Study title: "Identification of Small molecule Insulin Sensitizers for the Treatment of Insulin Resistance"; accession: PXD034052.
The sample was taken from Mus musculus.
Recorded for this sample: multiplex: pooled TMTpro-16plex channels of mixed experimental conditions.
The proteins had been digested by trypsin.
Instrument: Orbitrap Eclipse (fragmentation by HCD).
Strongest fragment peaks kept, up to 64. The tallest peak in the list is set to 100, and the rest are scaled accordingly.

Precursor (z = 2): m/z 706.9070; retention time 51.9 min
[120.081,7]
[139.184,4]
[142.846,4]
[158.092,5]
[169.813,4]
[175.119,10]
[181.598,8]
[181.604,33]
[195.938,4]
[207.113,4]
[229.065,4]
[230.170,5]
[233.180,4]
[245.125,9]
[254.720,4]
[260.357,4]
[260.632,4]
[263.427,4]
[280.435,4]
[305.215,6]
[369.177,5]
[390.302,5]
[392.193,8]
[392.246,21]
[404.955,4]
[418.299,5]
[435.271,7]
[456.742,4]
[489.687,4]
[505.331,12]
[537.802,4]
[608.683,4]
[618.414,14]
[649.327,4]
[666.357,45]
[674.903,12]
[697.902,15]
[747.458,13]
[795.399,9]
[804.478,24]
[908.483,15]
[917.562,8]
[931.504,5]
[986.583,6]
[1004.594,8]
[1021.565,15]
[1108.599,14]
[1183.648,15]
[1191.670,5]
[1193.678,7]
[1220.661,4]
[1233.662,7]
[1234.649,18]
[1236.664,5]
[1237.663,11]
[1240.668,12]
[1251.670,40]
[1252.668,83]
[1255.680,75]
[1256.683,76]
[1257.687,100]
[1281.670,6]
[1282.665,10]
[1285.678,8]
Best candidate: [TMTpro]-SILEGLSFSR
Match confidence: 99%
PTMs: a TMTpro tag on the N-terminus
Molecular formula: C57[13C]7H106N14[15N]2O19
Error: -0.1 ppm
Explained intensity: 28%
Cleavages seen: 8 of 9
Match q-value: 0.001
Source protein: Constitutive coactivator of PPAR-gamma-like protein 1 (FAM120A, Q6A0A9)
Residues: 839-848
Organism: Mus musculus
Measured neutral mass: 1411.799 Da
Residues the ladder does not order: F8-S9
Assigned peaks:
y1 +R	175.119
y6	666.357
y7 +E	795.399
y8 +L	908.483
y9 +I	1021.565
b1 +[TMTpro]-S	392.246
b2 +I	505.331
b3 +L	618.414
b4 +E	747.458
b5 +G	804.478
b6 +L	917.562
b7 +S	1004.594
y1-NH3	158.092
y2-NH3	245.125
y3-NH3	392.193
y6-NH3	649.327
b7-H2O	986.583
p-H2O++	697.902
imm F	120.081
whole tag	305.215